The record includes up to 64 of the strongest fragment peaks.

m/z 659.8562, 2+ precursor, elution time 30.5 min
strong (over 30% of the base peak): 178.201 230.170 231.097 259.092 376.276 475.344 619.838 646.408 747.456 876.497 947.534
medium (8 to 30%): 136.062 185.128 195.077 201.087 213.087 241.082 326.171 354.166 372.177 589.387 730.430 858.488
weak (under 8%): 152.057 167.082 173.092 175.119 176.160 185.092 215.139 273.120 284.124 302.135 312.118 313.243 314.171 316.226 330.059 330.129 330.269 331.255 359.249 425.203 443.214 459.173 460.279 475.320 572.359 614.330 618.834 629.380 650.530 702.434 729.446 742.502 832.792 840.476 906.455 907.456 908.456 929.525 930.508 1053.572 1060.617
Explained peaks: 173.092 (internal AE-28) | 185.128 (internal IA) | 201.087 (internal AE) | 230.170 (cleaved tag) | 231.097 (a2) | 241.082 (b2-18) | 259.092 (b2) | 273.120 (internal TGN) | 284.124 (internal AET-18) | 302.135 (internal AET) | 314.171 (internal EIA) | 354.166 (b3-18) | 359.249 (y1-17) | 372.177 (b3) | 376.276 (y1) | 425.203 (b4-18) | 443.214 (b4) | 475.344 (y2) | 572.359 (y3-17) | 589.387 (y3) | 629.380 (y4-17) | 646.408 (y4) | 729.446 (y5-18) | 730.430 (y5-17) | 747.456 (y5) | 858.488 (y6-18) | 876.497 (y6) | 929.525 (y7-18) | 930.508 (y7-17) | 947.534 (y7) | 1060.617 (y8)
Ranked matches:
  EEIAETGNVK[+229.1629]: very high, 99%
Elemental formula: C53[13C]4H96N13[15N]O21 | Calculated monoisotopic mass: 1317.6979 Da | Precursor error: -0.0 ppm | Backbone bonds with an ion: 8 of 9 | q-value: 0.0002 | Order taken from the database: none

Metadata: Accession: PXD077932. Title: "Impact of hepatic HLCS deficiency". This one is from Mus musculus. Sample details: run type: fraction series; material: liver; genotype: Hlcs floxed; time: 24 h fasted; tmt mix: eGFP-injected control and iCre-injected Hlcs liver knockout; fraction: 18. Protein digestion was performed with trypsin. Fragmentation was carried out by HCD, with Orbitrap Fusion Lumos as the instrument.